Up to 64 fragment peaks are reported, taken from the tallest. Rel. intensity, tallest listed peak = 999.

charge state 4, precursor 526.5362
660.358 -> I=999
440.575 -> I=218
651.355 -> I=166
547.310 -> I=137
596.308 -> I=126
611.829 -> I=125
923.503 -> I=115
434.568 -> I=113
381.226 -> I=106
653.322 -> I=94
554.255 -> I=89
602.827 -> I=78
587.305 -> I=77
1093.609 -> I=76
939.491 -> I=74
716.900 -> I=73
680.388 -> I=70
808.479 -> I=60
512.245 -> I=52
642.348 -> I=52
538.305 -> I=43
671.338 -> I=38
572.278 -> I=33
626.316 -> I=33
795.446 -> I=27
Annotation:
* 381.23 = y3 +PHK
* 680.39 = y6 +NGK
* 808.48 = y7 +K
* 923.50 = y8 +D
* 1093.61 = y10 +GI
* 547.31 = y10++
* 611.83 = y11++ +E
* 660.36 = y12++ +P
* 440.58 = y12+++
* 716.90 = y13++ +I
* 671.34 = b7
* 538.31 = y10-H2O++
* 602.83 = y11-H2O++
* 651.36 = y12-H2O++
* 554.26 = b6-H2O
* 653.32 = b7-H2O
Plausible peptides:
- EGQSIGVIPEGIDKNGKPHK: 90%
Mods: none | Calculated monoisotopic mass: 2102.1120 Da | Precursor mass error: +1.7 ppm | Intensity explained: 81% | Cleavages seen: 8 of 19 | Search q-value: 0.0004 | Observed mass: 2102.116 Da

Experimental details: The specimen is from Arabidopsis thaliana. The digest was prepared with trypsin. Tandem mass spectra were obtained on Q Exactive.